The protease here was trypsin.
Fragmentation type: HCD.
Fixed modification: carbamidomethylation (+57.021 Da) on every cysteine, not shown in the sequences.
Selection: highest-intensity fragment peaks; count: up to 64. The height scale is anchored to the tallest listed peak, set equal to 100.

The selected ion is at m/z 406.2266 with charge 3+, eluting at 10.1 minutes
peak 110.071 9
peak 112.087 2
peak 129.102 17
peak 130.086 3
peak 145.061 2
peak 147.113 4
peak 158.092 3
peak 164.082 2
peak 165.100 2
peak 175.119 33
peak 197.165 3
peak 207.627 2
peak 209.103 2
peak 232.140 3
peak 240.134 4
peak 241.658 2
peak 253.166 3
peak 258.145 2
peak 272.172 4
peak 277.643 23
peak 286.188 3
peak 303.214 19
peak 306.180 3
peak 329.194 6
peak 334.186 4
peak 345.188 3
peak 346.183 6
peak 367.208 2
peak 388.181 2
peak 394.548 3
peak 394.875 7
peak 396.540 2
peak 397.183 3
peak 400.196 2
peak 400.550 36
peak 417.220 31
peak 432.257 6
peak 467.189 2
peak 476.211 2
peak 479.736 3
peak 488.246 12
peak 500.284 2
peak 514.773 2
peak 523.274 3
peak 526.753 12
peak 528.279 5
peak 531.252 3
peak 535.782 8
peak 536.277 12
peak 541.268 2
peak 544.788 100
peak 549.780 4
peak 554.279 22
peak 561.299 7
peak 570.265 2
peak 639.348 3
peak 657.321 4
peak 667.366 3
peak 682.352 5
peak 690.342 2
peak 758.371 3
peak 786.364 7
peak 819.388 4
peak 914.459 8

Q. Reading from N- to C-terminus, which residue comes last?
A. R, that is, arginine.

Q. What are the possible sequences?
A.
  KLREEEEKR 0.99

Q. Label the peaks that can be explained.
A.
m/z 112.087: imm(R-17)
m/z 158.092: y1-17
m/z 175.119: y1
m/z 207.627: y3-18^2+
m/z 240.134: internal EK-18
m/z 258.145: internal EK
m/z 286.188: y2-17
m/z 303.214: y2
m/z 400.550: parent-17^3+
m/z 432.257: y3
m/z 479.736: y7-17^2+
m/z 488.246: y7^2+
m/z 528.279: internal LREE
m/z 535.782: y8-18^2+
m/z 536.277: y8-17^2+
m/z 544.788: y8^2+
m/z 561.299: y4
m/z 639.348: b5-17
m/z 690.342: y5
m/z 819.388: y6
m/z 914.459: b7

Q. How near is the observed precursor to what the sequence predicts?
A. Theory gives m/z 406.2263; the error is then +0.7 ppm.

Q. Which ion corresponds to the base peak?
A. Peak m/z 544.788 -> y8^2+: the last 8 residues (LREEEEKR), charge 2+.